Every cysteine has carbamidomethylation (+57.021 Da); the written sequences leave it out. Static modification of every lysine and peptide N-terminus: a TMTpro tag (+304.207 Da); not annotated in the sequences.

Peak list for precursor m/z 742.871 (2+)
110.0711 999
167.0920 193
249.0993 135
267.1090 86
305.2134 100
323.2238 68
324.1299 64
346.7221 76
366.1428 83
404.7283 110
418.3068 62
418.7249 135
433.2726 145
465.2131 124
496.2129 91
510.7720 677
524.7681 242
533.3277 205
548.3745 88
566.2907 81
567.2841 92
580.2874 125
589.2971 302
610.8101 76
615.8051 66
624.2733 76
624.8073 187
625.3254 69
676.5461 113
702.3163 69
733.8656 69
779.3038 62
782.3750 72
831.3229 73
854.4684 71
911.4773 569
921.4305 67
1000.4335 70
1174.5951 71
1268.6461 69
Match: IDYGTGHEAAF 0.98
Modified residues: only the fixed ones
Elemental formula: C61[13C]7H98N14[15N]2O21
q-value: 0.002
Protein: Serine/threonine-protein phosphatase 2A activator (PTPA, Q15257)
Position in protein: 184-194
Termini: one end was not made by the enzyme
Order not shown by the fragments: Y3-T5, A10-F11
Ion assignments: 110.0711 is imm. H | 911.4773 is b6 | 589.2971 is b8²⁺ | 524.7681 is b7²⁺ | 533.3277 is b2 | 624.8073 is b9²⁺ | 249.0993 is internal-HE-H2O | 580.2874 is b8-H2O²⁺ | 305.2134 is whole tag | 267.1090 is internal-HE | 854.4684 is b5 | 733.8656 is p-H2O²⁺ | 615.8051 is b9-H2O²⁺ | 324.1299 is internal-GHE | 418.3068 is b1

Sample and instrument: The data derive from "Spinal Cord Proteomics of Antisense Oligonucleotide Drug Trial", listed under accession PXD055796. organism=Homo sapiens. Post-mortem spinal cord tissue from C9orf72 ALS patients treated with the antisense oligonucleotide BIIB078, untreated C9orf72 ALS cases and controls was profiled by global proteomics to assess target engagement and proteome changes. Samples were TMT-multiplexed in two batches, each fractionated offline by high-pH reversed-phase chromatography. Sample conditions: run type: fraction series; material: spinal cord tissue; extract: high-pH reversed-phase peptide fraction; fraction: 54. Digested with trypsin. Instrument used: Orbitrap Astral. Fragmentation used: HCD.